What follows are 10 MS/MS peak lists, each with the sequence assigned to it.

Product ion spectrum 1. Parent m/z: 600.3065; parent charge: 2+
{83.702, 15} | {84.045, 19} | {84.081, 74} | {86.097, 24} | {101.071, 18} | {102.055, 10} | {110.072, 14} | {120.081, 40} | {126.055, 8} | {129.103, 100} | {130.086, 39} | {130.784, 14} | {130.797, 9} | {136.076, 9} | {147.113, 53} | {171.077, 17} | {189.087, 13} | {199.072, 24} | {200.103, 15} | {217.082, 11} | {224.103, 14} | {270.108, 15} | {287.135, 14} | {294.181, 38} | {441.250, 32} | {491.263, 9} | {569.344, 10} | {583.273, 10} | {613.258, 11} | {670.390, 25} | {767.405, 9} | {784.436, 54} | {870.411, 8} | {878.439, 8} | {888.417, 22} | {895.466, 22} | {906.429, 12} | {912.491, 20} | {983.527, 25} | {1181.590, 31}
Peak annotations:
| m/z | ion |
|---|---|
| 147.11 | y1 |
| 294.18 | y2 |
| 441.25 | y3 |
| 569.34 | y4 |
| 670.39 | y5 |
| 784.44 | y6 |
| 912.49 | y7 |
| 983.53 | y8 |
| 217.08 | b2 |
| 906.43 | b8 |
| 129.10 | y1-H2O |
| 130.09 | y1-NH3 |
| 767.41 | y6-NH3 |
| 895.47 | y7-NH3 |
| 199.07 | b2-H2O |
| 270.11 | b3-H2O |
| 613.26 | b6-H2O |
| 888.42 | b8-H2O |
| 102.06 | a1 |
| 189.09 | a2 |
| 878.44 | a8 |
| 200.10 | internal AQ |
| 287.14 | internal SAQ |
| 491.26 | internal NTKF |
| 84.05 | imm(E-H2O) |
| 84.08 | imm(K-NH3) |
| 101.07 | imm(Q) |
| 120.08 | imm(F) |
Shortlist:
- ESAQNTKFFK - 99%
Theoretical neutral mass: 1198.5982 Da | Precursor error: +0.2 ppm | Explained intensity: 81%

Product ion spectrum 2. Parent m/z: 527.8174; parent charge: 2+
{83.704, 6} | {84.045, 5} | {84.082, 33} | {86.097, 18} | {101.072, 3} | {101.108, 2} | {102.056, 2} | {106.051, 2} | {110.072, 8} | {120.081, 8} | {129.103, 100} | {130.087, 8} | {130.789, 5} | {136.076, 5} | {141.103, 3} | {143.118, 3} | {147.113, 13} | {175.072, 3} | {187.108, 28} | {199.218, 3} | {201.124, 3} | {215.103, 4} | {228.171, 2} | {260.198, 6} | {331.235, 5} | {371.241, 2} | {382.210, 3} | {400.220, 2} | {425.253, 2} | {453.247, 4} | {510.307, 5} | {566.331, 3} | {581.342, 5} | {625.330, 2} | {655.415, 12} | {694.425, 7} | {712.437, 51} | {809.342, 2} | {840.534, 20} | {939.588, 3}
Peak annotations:
| m/z | ion |
|---|---|
| 147.11 | y1 |
| 260.20 | y2 |
| 331.24 | y3 |
| 655.42 | y6 |
| 712.44 | y7 |
| 840.53 | y8 |
| 215.10 | b2 |
| 400.22 | b4 |
| 625.33 | b6 |
| 129.10 | y1-H2O |
| 130.09 | y1-NH3 |
| 382.21 | b4-H2O |
| 187.11 | a2 |
| 228.17 | internal VK |
| 84.05 | imm(Q-NH3) |
| 84.08 | imm(K-NH3) |
| 86.10 | imm(L/I) |
| 101.07 | imm(Q) |
| 101.11 | imm(K) |
Shortlist:
- DVKGPQVALK - 99%
Theoretical neutral mass: 1053.6182 Da | Precursor error: +1.9 ppm | Explained intensity: 79%

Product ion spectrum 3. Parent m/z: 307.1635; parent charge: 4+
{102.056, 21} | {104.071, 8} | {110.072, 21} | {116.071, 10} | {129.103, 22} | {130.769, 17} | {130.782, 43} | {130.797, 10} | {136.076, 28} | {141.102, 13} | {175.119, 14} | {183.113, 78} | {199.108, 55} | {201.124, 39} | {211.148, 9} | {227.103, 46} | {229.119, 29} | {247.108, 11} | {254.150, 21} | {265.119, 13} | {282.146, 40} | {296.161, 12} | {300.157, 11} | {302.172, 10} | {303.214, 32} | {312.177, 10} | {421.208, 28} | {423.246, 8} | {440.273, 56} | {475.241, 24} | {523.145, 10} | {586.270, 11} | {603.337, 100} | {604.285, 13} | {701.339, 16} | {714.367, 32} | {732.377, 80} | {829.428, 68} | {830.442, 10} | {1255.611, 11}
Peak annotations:
| m/z | ion |
|---|---|
| 303.21 | y2 |
| 440.27 | y3 |
| 603.34 | y4 |
| 302.17 | y4++ |
| 732.38 | y5 |
| 829.43 | y6 |
| 229.12 | b2 |
| 300.16 | b3 |
| 129.10 | y1-H2O |
| 423.25 | y3-NH3 |
| 714.37 | y5-H2O |
| 282.15 | b3-H2O |
| 102.06 | a1 |
| 201.12 | a2 |
| 199.11 | internal PE-CO |
| 227.10 | internal PE |
| 586.27 | internal EYHR |
| 110.07 | imm(H) |
| 136.08 | imm(Y) |
Shortlist:
- EVAPPEYHRK - 99%
Theoretical neutral mass: 1224.6251 Da | Precursor error: -0.2 ppm | Explained intensity: 65%

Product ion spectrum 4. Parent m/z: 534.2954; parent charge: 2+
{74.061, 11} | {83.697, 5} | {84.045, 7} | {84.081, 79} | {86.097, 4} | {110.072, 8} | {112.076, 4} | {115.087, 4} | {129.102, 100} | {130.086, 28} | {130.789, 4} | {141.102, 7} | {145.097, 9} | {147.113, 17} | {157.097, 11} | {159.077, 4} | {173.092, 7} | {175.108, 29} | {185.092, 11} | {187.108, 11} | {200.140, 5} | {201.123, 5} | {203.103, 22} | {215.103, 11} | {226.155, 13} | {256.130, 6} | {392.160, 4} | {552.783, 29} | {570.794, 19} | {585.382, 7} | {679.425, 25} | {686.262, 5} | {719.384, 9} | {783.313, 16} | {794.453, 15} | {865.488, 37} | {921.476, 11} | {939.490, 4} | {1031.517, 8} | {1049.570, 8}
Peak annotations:
| m/z | ion |
|---|---|
| 147.11 | y1 |
| 679.43 | y5 |
| 794.45 | y6 |
| 865.49 | y7 |
| 203.10 | b2 |
| 921.48 | b8 |
| 129.10 | y1-H2O |
| 130.09 | y1-NH3 |
| 185.09 | b2-H2O |
| 256.13 | b3-H2O |
| 74.06 | a1 |
| 175.11 | a2 |
| 84.08 | imm(K-NH3) |
Shortlist:
- TTADFRTKK - 99%
Theoretical neutral mass: 1066.5771 Da | Precursor error: -0.8 ppm | Explained intensity: 63%

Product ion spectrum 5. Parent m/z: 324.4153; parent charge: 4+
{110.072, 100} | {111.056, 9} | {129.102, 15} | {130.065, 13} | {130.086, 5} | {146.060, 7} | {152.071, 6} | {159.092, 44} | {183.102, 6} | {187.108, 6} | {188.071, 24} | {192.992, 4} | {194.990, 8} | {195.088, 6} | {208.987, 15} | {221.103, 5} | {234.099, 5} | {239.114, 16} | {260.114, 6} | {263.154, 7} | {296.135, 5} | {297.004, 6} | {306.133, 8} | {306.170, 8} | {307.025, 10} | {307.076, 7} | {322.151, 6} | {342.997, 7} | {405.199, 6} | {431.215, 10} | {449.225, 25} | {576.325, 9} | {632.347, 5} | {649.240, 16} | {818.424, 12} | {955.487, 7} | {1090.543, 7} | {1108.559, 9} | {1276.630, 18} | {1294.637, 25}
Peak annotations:
| m/z | ion |
|---|---|
| 576.33 | y4 |
| 818.42 | y6 |
| 955.49 | y7 |
| 239.11 | b2 |
| 296.14 | b5++ |
| 1090.54 | b9 |
| 221.10 | b2-H2O |
| 111.06 | b2-H2O++ |
| 322.15 | b3-H2O |
| 1294.64 | precursor |
| 110.07 | imm(H) |
| 159.09 | imm(W) |
Shortlist:
- HTTHNQSRKW - 99%
Theoretical neutral mass: 1293.6327 Da | Precursor error: -0.4 ppm | Explained intensity: 48%

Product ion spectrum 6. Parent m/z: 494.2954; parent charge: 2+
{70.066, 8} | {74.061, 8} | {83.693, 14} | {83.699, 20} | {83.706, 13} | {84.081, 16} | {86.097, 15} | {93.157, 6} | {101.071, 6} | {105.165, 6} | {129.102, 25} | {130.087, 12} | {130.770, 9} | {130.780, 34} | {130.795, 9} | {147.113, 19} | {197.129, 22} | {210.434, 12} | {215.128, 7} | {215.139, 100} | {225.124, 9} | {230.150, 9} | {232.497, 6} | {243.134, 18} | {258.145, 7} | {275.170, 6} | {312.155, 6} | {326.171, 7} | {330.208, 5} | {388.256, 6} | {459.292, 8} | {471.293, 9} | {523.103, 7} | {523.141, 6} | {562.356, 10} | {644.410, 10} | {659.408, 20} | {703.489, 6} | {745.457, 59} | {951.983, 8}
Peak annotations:
| m/z | ion |
|---|---|
| 147.11 | y1 |
| 275.17 | y2 |
| 388.26 | y3 |
| 459.29 | y4 |
| 230.15 | y4++ |
| 644.41 | y6 |
| 745.46 | y7 |
| 243.13 | b2 |
| 129.10 | y1-H2O |
| 130.09 | y1-NH3 |
| 258.15 | y2-NH3 |
| 225.12 | b2-H2O |
| 326.17 | b3-H2O |
| 215.14 | a2 |
| 74.06 | imm(T) |
| 84.08 | imm(K-NH3) |
| 86.10 | imm(L/I) |
| 101.07 | imm(Q) |
Shortlist:
- EITGKAIQK - 98%
Theoretical neutral mass: 986.5760 Da | Precursor error: +0.2 ppm | Explained intensity: 58%

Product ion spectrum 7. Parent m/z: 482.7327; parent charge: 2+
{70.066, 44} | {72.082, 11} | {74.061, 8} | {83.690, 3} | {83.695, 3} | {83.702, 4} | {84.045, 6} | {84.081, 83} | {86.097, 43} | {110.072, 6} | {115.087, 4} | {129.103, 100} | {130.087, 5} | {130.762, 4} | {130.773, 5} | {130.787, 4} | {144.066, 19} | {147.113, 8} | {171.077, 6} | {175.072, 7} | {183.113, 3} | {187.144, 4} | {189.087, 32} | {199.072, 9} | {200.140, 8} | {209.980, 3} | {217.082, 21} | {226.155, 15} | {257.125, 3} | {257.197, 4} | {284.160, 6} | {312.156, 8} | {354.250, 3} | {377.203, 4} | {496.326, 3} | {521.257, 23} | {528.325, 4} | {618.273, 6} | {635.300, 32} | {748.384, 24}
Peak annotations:
| m/z | ion |
|---|---|
| 147.11 | y1 |
| 377.20 | y3 |
| 521.26 | y5 |
| 635.30 | y6 |
| 748.38 | y7 |
| 217.08 | b2 |
| 129.10 | y1-H2O |
| 130.09 | y1-NH3 |
| 618.27 | y6-NH3 |
| 199.07 | b2-H2O |
| 312.16 | b3-H2O |
| 189.09 | a2 |
| 74.06 | imm(T) |
| 84.05 | imm(E-H2O) |
| 84.08 | imm(K-NH3) |
| 86.10 | imm(L/I) |
Shortlist:
- DTLNGSTEK - 99%
Theoretical neutral mass: 963.4509 Da | Precursor error: -0.1 ppm | Explained intensity: 70%

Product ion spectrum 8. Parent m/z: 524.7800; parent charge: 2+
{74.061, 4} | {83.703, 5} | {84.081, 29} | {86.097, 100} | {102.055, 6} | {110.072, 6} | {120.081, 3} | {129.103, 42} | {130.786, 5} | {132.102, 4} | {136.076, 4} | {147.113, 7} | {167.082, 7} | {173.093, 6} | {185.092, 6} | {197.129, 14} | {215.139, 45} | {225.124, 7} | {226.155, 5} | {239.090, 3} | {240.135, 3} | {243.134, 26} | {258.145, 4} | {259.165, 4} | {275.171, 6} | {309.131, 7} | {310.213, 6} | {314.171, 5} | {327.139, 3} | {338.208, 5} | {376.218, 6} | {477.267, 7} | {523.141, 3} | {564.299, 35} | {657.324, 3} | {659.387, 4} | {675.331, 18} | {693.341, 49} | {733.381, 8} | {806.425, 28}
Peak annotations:
| m/z | ion |
|---|---|
| 147.11 | y1 |
| 275.17 | y2 |
| 376.22 | y3 |
| 477.27 | y4 |
| 564.30 | y5 |
| 693.34 | y6 |
| 806.43 | y7 |
| 243.13 | b2 |
| 129.10 | y1-H2O |
| 258.15 | y2-NH3 |
| 675.33 | y6-H2O |
| 225.12 | b2-H2O |
| 338.21 | b3-H2O |
| 102.06 | a1 |
| 215.14 | a2 |
| 74.06 | imm(T) |
| 84.08 | imm(K-NH3) |
| 86.10 | imm(L/I) |
Shortlist:
- ELIESTTQK - 99%
Theoretical neutral mass: 1047.5448 Da | Precursor error: +0.6 ppm | Explained intensity: 79%

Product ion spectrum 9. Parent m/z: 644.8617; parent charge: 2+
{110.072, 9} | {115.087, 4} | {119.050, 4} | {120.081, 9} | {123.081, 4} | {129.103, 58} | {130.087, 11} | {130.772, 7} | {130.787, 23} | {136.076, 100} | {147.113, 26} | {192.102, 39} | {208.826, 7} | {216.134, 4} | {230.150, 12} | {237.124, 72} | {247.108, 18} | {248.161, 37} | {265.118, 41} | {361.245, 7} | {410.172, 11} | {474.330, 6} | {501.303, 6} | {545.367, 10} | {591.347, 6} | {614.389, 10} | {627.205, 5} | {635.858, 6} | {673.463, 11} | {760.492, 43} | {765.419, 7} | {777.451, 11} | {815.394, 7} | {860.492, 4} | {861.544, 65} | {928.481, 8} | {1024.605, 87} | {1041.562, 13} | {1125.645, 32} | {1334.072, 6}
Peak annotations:
| m/z | ion |
|---|---|
| 147.11 | y1 |
| 248.16 | y2 |
| 361.25 | y3 |
| 474.33 | y4 |
| 545.37 | y5 |
| 673.46 | y6 |
| 760.49 | y7 |
| 861.54 | y8 |
| 1024.61 | y9 |
| 1125.65 | y10 |
| 265.12 | b2 |
| 815.39 | b7 |
| 928.48 | b8 |
| 1041.56 | b9 |
| 129.10 | y1-H2O |
| 130.09 | y1-NH3 |
| 230.15 | y2-H2O |
| 247.11 | b2-H2O |
| 410.17 | b3-H2O |
| 237.12 | a2 |
| 635.86 | precursor-H2O++ |
| 216.13 | internal SK |
| 136.08 | imm(Y) |
Shortlist:
- YTYTSKALITK - 99%
Theoretical neutral mass: 1287.7075 Da | Precursor error: +1.1 ppm | Explained intensity: 81%

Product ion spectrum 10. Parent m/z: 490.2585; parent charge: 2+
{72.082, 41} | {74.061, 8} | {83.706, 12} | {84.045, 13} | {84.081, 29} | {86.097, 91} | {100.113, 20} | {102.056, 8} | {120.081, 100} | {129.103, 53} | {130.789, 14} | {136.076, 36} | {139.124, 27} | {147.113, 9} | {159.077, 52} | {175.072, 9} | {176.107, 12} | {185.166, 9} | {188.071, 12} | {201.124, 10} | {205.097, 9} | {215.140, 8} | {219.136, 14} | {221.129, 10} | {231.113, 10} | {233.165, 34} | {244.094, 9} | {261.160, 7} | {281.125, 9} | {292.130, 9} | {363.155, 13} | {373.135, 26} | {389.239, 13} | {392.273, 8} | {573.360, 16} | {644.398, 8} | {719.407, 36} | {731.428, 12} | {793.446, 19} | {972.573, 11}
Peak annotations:
| m/z | ion |
|---|---|
| 147.11 | y1 |
| 389.24 | y3 |
| 573.36 | y5 |
| 793.45 | y7 |
| 244.09 | b3 |
| 129.10 | y1-H2O |
| 719.41 | y6-NH3 |
| 159.08 | a2 |
| 292.13 | internal AGY |
| 84.05 | imm(E-H2O) |
| 84.08 | imm(K-NH3) |
| 86.10 | imm(L/I) |
| 102.06 | imm(E) |
| 136.08 | imm(Y) |
Shortlist:
- DAGYAILEK - 99%
Theoretical neutral mass: 978.5022 Da | Precursor error: +0.2 ppm | Explained intensity: 47%

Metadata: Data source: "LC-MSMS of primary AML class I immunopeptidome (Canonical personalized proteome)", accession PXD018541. The sample derives from Homo sapiens. The peptides were not produced by a protease digestion step. Which instrument? Q Exactive HF.